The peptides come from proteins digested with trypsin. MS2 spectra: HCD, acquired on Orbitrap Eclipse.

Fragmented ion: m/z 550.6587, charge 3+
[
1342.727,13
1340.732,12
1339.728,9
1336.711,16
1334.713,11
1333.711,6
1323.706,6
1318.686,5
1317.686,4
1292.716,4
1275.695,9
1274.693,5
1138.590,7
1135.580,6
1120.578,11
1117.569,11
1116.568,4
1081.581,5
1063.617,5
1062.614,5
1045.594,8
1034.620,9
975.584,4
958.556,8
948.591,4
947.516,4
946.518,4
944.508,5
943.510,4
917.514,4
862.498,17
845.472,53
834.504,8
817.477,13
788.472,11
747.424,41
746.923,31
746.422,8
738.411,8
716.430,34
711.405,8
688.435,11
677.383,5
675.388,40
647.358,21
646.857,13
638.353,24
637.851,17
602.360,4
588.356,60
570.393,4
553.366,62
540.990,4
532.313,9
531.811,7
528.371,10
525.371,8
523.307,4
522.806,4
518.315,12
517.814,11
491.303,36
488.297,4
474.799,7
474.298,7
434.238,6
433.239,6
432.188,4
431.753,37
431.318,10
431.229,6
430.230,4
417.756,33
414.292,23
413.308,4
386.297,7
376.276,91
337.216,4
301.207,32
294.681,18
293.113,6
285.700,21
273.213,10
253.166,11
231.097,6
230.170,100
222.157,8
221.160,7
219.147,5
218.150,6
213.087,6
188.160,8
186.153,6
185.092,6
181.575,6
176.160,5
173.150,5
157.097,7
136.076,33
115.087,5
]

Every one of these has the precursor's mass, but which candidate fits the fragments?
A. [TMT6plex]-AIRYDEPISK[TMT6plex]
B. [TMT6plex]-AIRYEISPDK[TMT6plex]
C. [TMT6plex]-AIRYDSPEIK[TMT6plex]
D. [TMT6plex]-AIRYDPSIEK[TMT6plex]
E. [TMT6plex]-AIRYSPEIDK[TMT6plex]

B ([TMT6plex]-AIRYEISPDK[TMT6plex]). b and y ions that find a matching peak: 9 for A, 19 for B, 9 for C, 10 for D and 10 for E.

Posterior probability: 99%
Peak annotations:
mz,ion
376.276,y(1)+
491.303,y(2)+
588.356,y(3)+
294.681,y(3)++
675.388,y(4)+
788.472,y(5)+
917.514,y(6)+
301.207,b(1)+
414.292,b(2)+
570.393,b(3)+
285.700,b(3)++
862.498,b(5)+
431.753,b(5)++
975.584,b(6)+
488.297,b(6)++
1062.614,b(7)+
531.811,b(7)++
1274.693,b(9)+
637.851,b(9)++
553.366,b(3)-NH3+
716.430,b(4)-NH3+
845.472,b(5)-NH3+
958.556,b(6)-NH3+
1045.594,b(7)-NH3+
522.806,b(7)-H2O++
273.213,a(1)+
386.297,a(2)+
834.504,a(5)+
1034.620,a(7)+
157.097,int SP-CO
185.092,int SP
213.087,int PD
293.113,int YE
136.076,Imm-Y
230.170,tag ion
523.307,b(7)-H2O++ isotope
532.313,b(7)++ isotope
638.353,b(9)++ isotope
1063.617,b(7)+ isotope